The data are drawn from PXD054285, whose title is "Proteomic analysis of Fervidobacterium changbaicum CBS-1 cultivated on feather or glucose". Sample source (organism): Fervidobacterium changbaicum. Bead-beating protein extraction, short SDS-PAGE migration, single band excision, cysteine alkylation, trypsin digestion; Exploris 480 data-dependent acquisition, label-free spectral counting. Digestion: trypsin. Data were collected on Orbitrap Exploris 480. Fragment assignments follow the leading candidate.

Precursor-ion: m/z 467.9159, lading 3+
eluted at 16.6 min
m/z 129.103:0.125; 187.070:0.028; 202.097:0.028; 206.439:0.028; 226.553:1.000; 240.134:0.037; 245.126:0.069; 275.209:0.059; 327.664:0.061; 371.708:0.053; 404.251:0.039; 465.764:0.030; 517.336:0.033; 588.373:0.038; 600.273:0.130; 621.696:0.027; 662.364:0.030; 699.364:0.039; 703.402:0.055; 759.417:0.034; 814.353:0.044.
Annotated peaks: 275.209 -> y2 +KK, 404.251 -> y3 +E, 517.336 -> y4 +L, 588.373 -> y5 +A, 703.402 -> y6 +D, 465.764 -> y8(2+) +QV, 187.070 -> b2 +AD, 600.273 -> b5 +REQ, 814.353 -> b7 +VD, 129.103 -> y1-18
Peptide candidates: {"ADREQVDALEKK": 0.99}
Modified residues: none; Molecular formula: C58H100N18O22; Intensity explained: 29%; Cleavages seen: 8 of 11